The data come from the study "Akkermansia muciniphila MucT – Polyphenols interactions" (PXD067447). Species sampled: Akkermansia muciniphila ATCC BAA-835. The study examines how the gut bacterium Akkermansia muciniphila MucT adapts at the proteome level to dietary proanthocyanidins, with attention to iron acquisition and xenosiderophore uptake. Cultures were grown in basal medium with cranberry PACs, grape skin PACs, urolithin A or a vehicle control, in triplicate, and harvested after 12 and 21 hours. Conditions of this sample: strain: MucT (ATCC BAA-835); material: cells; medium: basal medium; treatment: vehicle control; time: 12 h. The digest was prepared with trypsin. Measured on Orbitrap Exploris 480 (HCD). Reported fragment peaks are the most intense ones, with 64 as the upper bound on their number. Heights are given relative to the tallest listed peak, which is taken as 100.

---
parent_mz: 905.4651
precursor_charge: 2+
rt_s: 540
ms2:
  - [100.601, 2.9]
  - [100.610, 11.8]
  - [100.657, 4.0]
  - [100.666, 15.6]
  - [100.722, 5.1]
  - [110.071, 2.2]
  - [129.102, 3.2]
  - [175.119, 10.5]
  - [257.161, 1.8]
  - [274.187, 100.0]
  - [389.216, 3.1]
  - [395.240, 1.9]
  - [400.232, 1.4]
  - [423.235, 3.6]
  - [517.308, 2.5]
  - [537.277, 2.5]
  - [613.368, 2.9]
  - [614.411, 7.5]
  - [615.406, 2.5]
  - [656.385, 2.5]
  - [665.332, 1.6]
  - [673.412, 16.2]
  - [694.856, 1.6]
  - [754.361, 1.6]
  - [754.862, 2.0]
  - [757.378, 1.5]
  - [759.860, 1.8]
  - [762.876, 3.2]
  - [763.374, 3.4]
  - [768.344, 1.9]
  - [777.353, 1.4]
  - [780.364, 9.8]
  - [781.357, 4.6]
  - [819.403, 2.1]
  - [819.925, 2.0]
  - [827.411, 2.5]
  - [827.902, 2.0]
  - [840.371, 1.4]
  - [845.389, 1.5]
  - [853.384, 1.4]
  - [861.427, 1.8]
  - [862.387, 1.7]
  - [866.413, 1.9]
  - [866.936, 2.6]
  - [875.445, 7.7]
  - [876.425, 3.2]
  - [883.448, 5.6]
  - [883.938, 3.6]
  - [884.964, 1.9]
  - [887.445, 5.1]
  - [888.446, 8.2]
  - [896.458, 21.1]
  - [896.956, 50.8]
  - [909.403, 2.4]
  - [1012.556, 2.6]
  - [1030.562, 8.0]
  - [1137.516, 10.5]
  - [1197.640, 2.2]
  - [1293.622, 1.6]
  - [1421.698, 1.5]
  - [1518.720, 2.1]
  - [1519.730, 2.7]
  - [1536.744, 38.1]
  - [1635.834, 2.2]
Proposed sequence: ATLHNQDEIDRKDVR, probability 0.99
Chemical formula: C74H124N26O27; Monoisotopic mass: 1808.9129 Da; Mass error: +1.5 ppm; Matched intensity: 72%; Organism: Akkermansia muciniphila; Measured neutral mass: 1808.916 Da; Order taken from the database: A1-L3, I9-D10
Ions assigned:
  274.187 y2
  896.956 parent-NH3++
  1536.744 b13
  896.458 parent-H2O++
  673.412 y5
  175.119 y1
  1137.516 b10
  780.364 b7
  1030.562 y8
  423.235 b4
  763.374 y12++ isotope
  762.876 y12++
  389.216 y3
  1519.730 b13-NH3
  1012.556 y8-H2O
  517.308 y4
  656.385 y5-NH3
  537.277 b5
  909.403 b8
  110.071 immonium H
  1635.834 b14
  1518.720 b13-H2O
  754.862 y12-NH3++ isotope
  395.240 a4
  861.427 y14-NH3++
  759.860 b13-H2O++
  257.161 y2-NH3
  665.332 b6
  754.361 y12-NH3++
  1293.622 b11
  1421.698 b12
  400.232 int. DRK